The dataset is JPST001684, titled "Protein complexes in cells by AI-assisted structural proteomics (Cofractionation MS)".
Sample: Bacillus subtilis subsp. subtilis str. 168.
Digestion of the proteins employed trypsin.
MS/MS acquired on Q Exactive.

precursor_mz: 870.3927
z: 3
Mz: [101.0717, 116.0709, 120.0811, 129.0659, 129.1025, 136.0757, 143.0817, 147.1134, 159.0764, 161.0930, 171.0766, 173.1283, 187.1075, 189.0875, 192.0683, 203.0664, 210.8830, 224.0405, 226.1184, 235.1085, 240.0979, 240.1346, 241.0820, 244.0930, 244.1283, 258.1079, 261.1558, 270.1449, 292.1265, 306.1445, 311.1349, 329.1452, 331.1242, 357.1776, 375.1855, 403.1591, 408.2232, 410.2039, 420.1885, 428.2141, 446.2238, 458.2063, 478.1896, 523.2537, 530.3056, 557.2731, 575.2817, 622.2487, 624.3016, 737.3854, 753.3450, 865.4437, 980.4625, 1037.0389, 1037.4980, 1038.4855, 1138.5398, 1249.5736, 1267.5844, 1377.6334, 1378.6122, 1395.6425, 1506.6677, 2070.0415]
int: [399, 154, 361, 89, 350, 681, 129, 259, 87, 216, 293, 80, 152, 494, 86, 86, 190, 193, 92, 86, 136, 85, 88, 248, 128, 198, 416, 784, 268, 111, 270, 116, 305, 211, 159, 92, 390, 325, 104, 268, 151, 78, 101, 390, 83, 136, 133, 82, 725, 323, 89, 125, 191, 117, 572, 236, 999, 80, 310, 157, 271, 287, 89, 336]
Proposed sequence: STVSAFSDQYQQETGDQLTDFNK (99%)
PTMs: none
Precursor error: -0.1 ppm
Intensity explained: 78%
Bond coverage: 15 of 22
Neutral mass: 2608.156 Da
Order taken from the database: S1-T2, V3-S4, F6-Q11
Interpreted peaks: immonium Q at 101.0717; immonium F at 120.0811; y1-H2O at 129.1025; immonium Y at 136.0757; y1 at 147.1134; internal SA at 159.0764; a2 at 161.0930; b2-H2O at 171.0766; internal VS at 187.1075; b2 at 189.0875; internal SD at 203.0664; internal FS at 235.1085; internal QE-H2O at 240.0979; internal DQ at 244.0930; y2-NH3 at 244.1283; internal QE at 258.1079; y2 at 261.1558; b3-H2O at 270.1449; internal SAF at 306.1445; internal SDQ at 331.1242; b4-H2O at 357.1776; b4 at 375.1855; y3 at 408.2232; internal QYQ at 420.1885; b5-H2O at 428.2141; b5 at 446.2238; y4 at 523.2537; b6-H2O at 575.2817; y5 at 624.3016; y6 at 737.3854; y13-H2O(2+) at 753.3450; y7 at 865.4437; y8 at 980.4625; y9 at 1037.4980; y10 at 1138.5398; y11-H2O at 1249.5736; y11 at 1267.5844; y12-H2O at 1377.6334; y12-NH3 at 1378.6122; y12 at 1395.6425; y13-NH3 at 1506.6677